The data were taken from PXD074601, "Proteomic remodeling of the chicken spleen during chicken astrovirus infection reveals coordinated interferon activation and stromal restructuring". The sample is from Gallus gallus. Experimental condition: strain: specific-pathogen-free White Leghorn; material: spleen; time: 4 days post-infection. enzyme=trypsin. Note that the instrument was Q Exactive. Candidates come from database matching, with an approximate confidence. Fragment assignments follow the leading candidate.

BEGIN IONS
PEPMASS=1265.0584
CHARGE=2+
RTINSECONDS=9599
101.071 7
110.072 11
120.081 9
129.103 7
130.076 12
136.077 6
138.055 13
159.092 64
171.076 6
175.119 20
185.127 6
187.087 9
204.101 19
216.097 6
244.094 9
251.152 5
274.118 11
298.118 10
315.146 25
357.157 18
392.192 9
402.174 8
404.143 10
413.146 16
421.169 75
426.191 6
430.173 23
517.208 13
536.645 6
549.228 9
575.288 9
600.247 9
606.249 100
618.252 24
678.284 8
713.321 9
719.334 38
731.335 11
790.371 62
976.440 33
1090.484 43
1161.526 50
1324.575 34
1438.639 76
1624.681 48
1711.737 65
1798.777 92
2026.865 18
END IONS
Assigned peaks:
175.119	y1 +R
421.169	y3 +PC(mmts)
549.228	y4 +Q
606.249	y5 +G
719.334	y6 +I
790.371	y7 +A
976.440	y8 +W
1090.484	y9 +N
1161.526	y10 +A
1324.575	y11 +Y
1438.639	y12 +N
1711.737	y14 +SW
1798.777	y15 +S
2026.865	y17 +DL
618.252	b5
731.335	b6 +L
404.143	y3-17
171.076	b2-18
357.157	b3-18
600.247	b5-18
713.321	b6-18
185.127	int AI
216.097	int QD-28
244.094	int QD
274.118	int SW
315.146	int WQ
402.174	int SWQ
430.173	int WQD
517.208	int SWQD
101.071	imm Q
136.077	imm Y
159.092	imm W
Likeliest peptide: TSWQDLSSWNYANWAIGQPC(mmts)R (prob. 99%)
Formula: C112H157N31O33S2
Backbone bonds with an ion: 15 of 20
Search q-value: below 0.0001
From protein: Tandem PRG2/PRG3 pair (PGR2/3, A0A1L1RYE4)
Species: Gallus gallus
Measured neutral mass: 2528.102 Da
Residues the ladder does not order: T1-Q4, S8-W9, P19-C20